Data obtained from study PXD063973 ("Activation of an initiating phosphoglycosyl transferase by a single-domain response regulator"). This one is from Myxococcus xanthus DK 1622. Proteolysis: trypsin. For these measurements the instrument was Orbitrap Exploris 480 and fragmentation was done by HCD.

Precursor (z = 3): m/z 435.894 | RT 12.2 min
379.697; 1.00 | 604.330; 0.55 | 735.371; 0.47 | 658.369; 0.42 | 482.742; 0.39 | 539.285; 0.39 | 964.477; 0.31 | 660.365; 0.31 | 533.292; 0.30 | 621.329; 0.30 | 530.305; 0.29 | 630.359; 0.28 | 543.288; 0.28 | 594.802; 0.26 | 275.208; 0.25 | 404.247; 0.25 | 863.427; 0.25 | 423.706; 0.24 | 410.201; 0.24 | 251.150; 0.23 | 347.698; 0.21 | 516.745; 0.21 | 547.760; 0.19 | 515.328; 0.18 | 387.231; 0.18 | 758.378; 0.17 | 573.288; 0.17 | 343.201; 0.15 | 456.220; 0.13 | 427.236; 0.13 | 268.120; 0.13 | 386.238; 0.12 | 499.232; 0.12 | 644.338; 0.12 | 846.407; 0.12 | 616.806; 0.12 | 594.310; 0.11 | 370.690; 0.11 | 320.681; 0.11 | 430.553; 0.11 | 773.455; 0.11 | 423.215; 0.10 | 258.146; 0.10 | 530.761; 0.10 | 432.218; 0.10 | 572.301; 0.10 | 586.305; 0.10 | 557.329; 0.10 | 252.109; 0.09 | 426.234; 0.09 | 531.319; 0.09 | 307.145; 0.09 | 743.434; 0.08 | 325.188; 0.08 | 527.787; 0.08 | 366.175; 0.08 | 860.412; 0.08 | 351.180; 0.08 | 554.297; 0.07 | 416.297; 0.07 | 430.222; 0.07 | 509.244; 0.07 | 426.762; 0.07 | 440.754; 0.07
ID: NHSSHLDAGLVR [0.80] / something else [0.20]
Precursor neutral mass: 1304.660 Da
Identified fragments: {"630.359": "y6", "516.745": "b10^2+", "515.328": "y5", "430.553": "parent-NH3^3+ isotope", "252.109": "b2", "743.434": "y7", "527.787": "y10^2+", "430.222": "parent-NH3^3+", "440.754": "y8^2+"}